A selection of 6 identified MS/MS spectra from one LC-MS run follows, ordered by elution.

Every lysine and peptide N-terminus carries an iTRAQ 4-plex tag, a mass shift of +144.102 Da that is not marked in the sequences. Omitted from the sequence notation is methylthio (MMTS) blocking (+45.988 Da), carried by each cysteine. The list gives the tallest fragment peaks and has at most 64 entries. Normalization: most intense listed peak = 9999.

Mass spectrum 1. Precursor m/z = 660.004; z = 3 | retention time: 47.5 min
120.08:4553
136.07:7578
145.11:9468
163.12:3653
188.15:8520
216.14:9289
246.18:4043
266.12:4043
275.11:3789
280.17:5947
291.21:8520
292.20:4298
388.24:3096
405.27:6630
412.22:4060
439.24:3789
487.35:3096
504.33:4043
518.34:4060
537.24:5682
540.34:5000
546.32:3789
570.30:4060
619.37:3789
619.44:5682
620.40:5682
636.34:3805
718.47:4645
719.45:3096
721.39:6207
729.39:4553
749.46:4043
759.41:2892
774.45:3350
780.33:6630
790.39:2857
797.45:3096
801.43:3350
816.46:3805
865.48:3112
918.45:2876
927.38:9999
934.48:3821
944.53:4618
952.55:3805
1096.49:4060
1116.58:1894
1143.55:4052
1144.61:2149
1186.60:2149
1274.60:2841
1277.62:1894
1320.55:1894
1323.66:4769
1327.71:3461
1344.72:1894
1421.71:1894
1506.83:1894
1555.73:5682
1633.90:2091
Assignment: YNDENM(+15.99)VSFVTLNK
ID confidence: very strong, 99%
Annotation:
tag ion: 145.11
y1: 291.21
y2: 405.27
y3: 518.34
b3: 537.24
y5: 718.47
y11^2: 721.39
b5: 780.33
y7: 952.55
b12-H2O: 1555.73

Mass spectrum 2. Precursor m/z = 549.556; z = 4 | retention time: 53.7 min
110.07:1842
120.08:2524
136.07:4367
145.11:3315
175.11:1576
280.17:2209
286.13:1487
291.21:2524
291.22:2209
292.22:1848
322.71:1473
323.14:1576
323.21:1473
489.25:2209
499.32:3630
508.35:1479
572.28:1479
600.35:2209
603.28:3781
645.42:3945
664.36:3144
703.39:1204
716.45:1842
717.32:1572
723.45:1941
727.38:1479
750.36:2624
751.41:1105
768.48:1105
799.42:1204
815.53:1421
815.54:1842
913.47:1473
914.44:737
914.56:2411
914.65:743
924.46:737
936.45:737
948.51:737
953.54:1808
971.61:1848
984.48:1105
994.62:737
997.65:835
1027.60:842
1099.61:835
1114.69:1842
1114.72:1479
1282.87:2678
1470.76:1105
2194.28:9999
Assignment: IKDAVVTVPAYFNDAQR
ID confidence: strong, 90%
Annotation:
Y immonium: 136.07
b3^2: 323.21
y4: 489.25
b7-H2O^2: 499.32
y5: 603.28
b3: 645.42
b4: 716.45
b11^2: 723.45
y6: 750.36
b5: 815.53
b8: 1114.69

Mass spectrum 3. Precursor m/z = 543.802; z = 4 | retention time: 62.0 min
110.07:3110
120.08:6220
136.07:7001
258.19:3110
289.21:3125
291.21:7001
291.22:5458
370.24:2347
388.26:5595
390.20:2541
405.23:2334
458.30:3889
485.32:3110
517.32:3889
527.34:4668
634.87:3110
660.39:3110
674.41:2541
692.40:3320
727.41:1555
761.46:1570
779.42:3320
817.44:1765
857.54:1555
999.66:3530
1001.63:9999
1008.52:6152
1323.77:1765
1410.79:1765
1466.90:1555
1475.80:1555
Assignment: LSLSFSNDYPFKPPK
ID confidence: very strong, 99%
Annotation:
F immonium: 120.08
Y immonium: 136.07
b1: 258.19
y1: 291.21
y2: 388.26
b3: 458.30
y3: 485.32
int PFK: 517.32
b4-H2O: 527.34
b5-H2O: 674.41
b5: 692.40
b6: 779.42
y6: 1001.63
b8: 1008.52

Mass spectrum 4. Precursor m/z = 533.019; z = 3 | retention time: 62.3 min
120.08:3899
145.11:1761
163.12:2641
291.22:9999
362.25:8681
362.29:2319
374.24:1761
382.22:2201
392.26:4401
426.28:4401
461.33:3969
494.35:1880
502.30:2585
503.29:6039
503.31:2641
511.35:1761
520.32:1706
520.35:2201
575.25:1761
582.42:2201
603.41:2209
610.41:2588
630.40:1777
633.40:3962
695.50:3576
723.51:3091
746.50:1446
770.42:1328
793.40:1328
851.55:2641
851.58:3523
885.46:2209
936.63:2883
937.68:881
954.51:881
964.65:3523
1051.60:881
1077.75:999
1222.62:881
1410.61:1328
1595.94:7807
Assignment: RPLVLQLLQTK
ID confidence: very strong, 99%
Annotation:
tag ion: 145.11
y1: 291.22
b5^2: 362.25
y2: 392.26
b6^2: 426.28
y3-H2O: 502.30
y3-NH3: 503.29
b3: 511.35
y3: 520.32
a4: 582.42
b4: 610.41
y4: 633.40
a5: 695.50
b5: 723.51
y5: 746.50
b6: 851.55
b7: 964.65

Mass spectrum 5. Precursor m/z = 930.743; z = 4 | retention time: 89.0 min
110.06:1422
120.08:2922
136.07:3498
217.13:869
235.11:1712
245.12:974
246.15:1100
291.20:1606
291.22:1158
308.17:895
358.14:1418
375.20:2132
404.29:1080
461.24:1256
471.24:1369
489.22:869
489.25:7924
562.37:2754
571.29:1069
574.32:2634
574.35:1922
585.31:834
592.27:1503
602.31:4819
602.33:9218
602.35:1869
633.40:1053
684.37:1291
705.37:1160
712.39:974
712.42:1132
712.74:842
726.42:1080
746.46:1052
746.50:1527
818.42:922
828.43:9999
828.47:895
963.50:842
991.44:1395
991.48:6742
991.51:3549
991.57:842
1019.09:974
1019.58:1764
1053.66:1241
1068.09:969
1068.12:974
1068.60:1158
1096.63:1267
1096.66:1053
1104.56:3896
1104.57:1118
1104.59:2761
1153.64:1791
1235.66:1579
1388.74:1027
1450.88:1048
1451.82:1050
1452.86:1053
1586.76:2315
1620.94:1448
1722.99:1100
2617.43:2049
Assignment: TENLPEYIFYDGPPFATGLPHYGHILAGTIK
ID confidence: very strong, 99%
Annotation:
y1: 291.22
b2: 375.20
a3: 461.24
b3: 489.25
y4: 562.37
int PHYGH: 592.27
b4: 602.33
y5: 633.40
y6: 746.50
b6: 828.43
a7: 963.50
b7: 991.48
y18^2: 1019.09
y9: 1053.66
b8: 1104.57
y21^2: 1153.64
b12: 1586.76
y14: 1620.94

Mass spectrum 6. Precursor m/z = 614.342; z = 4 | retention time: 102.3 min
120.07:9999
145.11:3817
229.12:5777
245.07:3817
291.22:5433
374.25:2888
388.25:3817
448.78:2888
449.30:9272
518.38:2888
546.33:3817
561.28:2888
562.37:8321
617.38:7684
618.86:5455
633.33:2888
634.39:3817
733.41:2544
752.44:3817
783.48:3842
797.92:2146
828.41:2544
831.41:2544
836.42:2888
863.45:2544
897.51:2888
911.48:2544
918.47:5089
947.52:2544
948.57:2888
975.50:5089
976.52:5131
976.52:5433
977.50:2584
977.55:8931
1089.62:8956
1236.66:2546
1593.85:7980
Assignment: EKAPCIIFIDEIDAIGTK
ID confidence: very strong, 99%
Annotation:
y1: 291.22
y2-H2O: 374.25
y3: 449.30
y4: 562.37
b3: 617.38
b5: 863.45
b13^2: 911.48
b6: 976.52
b7: 1089.62
b8: 1236.66
b11: 1593.85

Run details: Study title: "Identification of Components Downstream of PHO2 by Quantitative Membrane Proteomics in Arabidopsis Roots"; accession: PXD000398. The sample material stems from Arabidopsis thaliana. The study searched for proteins downstream of the ubiquitin-conjugating enzyme PHO2 in Arabidopsis roots. It used iTRAQ-labelled quantitative membrane proteomics, comparing wild type and the pho2 mutant under two phosphate growth conditions, with SCX-fractionated replicate sets. Conditions of this sample: material: root; fraction: SCX fraction 48. Enzymatic digestion was performed using trypsin. Source instrument: TripleTOF 5600.